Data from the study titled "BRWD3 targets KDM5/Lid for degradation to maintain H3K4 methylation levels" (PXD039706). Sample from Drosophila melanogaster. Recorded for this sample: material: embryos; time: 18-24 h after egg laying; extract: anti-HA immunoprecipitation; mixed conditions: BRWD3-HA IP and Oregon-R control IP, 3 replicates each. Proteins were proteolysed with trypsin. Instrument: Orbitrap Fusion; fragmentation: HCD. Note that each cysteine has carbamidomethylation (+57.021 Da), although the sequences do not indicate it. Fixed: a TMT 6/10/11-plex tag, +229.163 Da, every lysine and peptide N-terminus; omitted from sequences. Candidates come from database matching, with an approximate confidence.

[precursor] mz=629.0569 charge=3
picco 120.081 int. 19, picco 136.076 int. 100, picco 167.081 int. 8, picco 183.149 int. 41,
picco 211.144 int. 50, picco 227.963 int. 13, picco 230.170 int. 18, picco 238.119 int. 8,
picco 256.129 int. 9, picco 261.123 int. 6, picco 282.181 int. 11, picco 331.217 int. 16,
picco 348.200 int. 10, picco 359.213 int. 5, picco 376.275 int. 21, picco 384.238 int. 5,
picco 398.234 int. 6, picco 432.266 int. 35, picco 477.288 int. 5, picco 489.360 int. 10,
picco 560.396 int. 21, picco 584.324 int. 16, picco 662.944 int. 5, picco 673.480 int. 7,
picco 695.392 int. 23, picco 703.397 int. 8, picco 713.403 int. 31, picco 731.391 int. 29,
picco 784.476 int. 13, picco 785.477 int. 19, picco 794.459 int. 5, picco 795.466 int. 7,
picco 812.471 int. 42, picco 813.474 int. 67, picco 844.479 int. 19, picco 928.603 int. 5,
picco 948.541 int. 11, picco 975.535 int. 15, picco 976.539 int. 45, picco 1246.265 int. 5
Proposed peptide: EPQFIIPSAIAIK
Est. probability: 99%
Monoisotopic mass: 1884.1490 Da; Precursor mass error: -0.1 ppm; Intensity explained: 27%; Protein: Actin-related protein 3 (Arp3, P32392); Protein positions: 26-38; Measured neutral mass: 1884.149 Da
What each peak is: 731.391 is b4+ | 560.396 is y3+ | 376.275 is y1+ | 120.081 is Imm-F | 844.479 is b5+ | 230.170 is cleaved tag | 584.324 is b3+ | 331.217 is a1+ | 489.360 is y2+ | 256.129 is int PSA | 703.397 is a4+ | 238.119 is int PSA-H2O | 673.480 is y4+ | 359.213 is b1+ | 928.603 is y7+